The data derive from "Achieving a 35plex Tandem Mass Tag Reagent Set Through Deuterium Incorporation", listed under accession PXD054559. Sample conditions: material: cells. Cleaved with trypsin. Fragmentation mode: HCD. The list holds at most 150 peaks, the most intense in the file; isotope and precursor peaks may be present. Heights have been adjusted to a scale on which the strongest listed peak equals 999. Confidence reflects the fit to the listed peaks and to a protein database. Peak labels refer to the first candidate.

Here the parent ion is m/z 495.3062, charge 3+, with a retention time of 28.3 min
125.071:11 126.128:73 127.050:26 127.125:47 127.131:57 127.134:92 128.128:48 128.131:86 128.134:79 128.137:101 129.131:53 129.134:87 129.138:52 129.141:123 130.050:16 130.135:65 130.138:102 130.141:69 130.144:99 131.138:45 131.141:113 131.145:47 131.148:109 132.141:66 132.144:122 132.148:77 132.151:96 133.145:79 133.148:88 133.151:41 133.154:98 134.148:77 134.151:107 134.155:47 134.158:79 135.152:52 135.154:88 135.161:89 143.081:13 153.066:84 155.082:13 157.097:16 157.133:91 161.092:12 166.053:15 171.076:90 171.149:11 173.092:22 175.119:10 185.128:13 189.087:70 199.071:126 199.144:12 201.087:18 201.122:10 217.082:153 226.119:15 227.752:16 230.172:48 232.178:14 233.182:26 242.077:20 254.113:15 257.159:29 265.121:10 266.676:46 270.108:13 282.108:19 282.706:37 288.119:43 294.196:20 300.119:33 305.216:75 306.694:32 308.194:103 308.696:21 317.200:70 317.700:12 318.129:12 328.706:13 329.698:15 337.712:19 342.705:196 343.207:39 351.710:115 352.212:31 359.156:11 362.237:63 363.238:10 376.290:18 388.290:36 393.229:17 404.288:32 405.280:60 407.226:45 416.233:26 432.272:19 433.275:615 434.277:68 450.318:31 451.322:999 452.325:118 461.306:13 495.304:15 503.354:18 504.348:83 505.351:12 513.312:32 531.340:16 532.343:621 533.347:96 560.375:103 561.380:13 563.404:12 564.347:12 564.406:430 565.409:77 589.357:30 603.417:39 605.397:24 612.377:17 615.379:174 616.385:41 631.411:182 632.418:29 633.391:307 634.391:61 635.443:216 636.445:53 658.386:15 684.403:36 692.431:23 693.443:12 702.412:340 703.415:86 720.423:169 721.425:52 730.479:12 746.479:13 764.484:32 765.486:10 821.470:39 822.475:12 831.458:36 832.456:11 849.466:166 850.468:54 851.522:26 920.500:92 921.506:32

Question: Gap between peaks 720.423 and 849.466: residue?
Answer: The peaks are 129.043 apart, matching glutamate (E) with residue mass 129.043.

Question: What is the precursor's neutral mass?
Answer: 1482.897 Da, found by subtracting 1.00728 from the m/z and multiplying the difference by 3.

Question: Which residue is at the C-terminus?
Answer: Lysine, K.

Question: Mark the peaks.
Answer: {"451.322": "y1 +K[TMTpro]", "564.406": "y2 +L", "282.706": "y2 2+", "635.443": "y3 +A", "764.484": "y4 +E", "851.522": "y5 +S", "362.237": "b1 +[TMTpro]-G", "433.275": "b2 +A", "532.343": "b3 +V", "633.391": "b4 +T", "720.423": "b5 +S", "849.466": "b6 +E", "920.500": "b7 +A", "746.479": "y4-H2O", "615.379": "b4-H2O", "702.412": "b5-H2O", "831.458": "b6-H2O", "405.280": "a2", "504.348": "a3", "605.397": "a4", "692.431": "a5", "821.470": "a6", "495.304": "parent 3+", "157.133": "int. AL-CO", "161.092": "int. TS-CO", "171.076": "int. TS-H2O", "173.092": "int. EA-CO", "185.128": "int. AL", "189.087": "int. TS", "199.071": "int. SE-H2O", "201.087": "int. EA", "201.122": "int. VT", "217.082": "int. SE", "270.108": "int. SEA-H2O", "288.119": "int. SEA", "300.119": "int. TSE-H2O", "318.129": "int. TSE", "305.216": "whole tag", "126.128": "reporter ion", "127.125": "reporter ion", "127.131": "reporter ion", "127.134": "reporter ion", "128.128": "reporter ion", "128.131": "reporter ion", "128.134": "reporter ion", "128.137": "reporter ion", "129.131": "reporter ion", "129.134": "reporter ion", "129.138": "reporter ion", "129.141": "reporter ion", "130.135": "reporter ion", "130.138": "reporter ion", "130.141": "reporter ion", "130.144": "reporter ion", "131.138": "reporter ion", "131.141": "reporter ion", "131.145": "reporter ion", "131.148": "reporter ion", "132.141": "reporter ion", "132.144": "reporter ion", "132.148": "reporter ion", "132.151": "reporter ion", "133.145": "reporter ion", "133.148": "reporter ion", "133.151": "reporter ion", "133.154": "reporter ion", "134.148": "reporter ion", "134.151": "reporter ion", "134.155": "reporter ion", "134.158": "reporter ion", "135.152": "reporter ion", "135.154": "reporter ion", "135.161": "reporter ion", "363.238": "b1 iso1", "434.277": "b2 iso1", "452.325": "y1 iso1", "505.351": "a3 iso1", "533.347": "b3 iso1", "565.409": "y2 iso1", "616.385": "b4-H2O iso1", "634.391": "b4 iso1", "636.445": "y3 iso1", "703.415": "b5-H2O iso1", "721.425": "b5 iso1", "765.486": "y4 iso1", "822.475": "a6 iso1", "832.456": "b6-H2O iso1", "850.468": "b6 iso1", "921.506": "b7 iso1"}

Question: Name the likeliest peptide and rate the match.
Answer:
- [TMTpro]-GAVTSEALK[TMTpro], probability 99%

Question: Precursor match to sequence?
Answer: By calculation the m/z is 495.3040, which means an error of +4.4 ppm.

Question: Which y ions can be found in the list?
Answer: y1, y2, y3, y4 and y5.

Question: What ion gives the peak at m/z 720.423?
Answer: m/z 720.423 = b5; the first 5 residues (GAVTS), charge 1+.